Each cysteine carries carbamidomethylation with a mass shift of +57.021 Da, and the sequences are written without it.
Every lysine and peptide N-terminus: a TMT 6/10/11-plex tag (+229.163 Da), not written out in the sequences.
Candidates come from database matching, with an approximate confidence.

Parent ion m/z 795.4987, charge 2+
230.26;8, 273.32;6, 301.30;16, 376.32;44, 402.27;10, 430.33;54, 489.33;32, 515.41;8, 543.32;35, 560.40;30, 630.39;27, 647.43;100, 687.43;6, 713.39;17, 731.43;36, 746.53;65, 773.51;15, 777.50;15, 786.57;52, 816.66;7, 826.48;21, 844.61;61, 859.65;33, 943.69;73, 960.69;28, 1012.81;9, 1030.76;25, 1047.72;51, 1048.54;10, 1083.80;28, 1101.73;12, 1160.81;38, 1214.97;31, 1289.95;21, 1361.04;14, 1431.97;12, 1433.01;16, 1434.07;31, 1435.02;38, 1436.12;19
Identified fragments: a_1 (273.32), b_1 (301.30), y_1 (376.32), a_2 (402.27), b_2 (430.33), y_2 (489.33), a_3 (515.41), b_3 (543.32), y_3 (560.40), b_4 (630.39), y_4 (647.43), b_5-H2O (713.39), b_5 (731.43), y_5 (746.53), p-H2O^2 (786.57), a_6 (816.66), b_6-H2O (826.48), b_6 (844.61), y_6 (859.65), b_7 (943.69), y_7 (960.69), b_8 or y_8-NH3 (1030.76), y_8 (1047.72), y_8 isotope (1048.54), b_9-H2O (1083.80), b_9 (1101.73), y_9 (1160.81), y_10 (1289.95)
Plausible peptides: {"AELSTLVSALK": "almost certain"}
Modifications: only the fixed ones
Theoretical neutral mass: 1588.9806 Da
Error: +1.4 ppm
Backbone bonds with an ion: 10 of 10
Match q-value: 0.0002
Protein's organism: Paratrimastix pyriformis
Neutral mass: 1588.983 Da
Residues whose order the peaks leave open: none

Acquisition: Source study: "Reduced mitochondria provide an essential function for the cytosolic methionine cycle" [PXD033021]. Sample origin: Paratrimastix pyriformis. Sample details: material: cells; tmt channels: differential centrifugation subcellular fractions (LOPIT). For digestion, trypsin was used. Note that the data were acquired on Orbitrap Fusion with CID fragmentation. Fragments were measured at unit resolution, so match them within 0.5 m/z.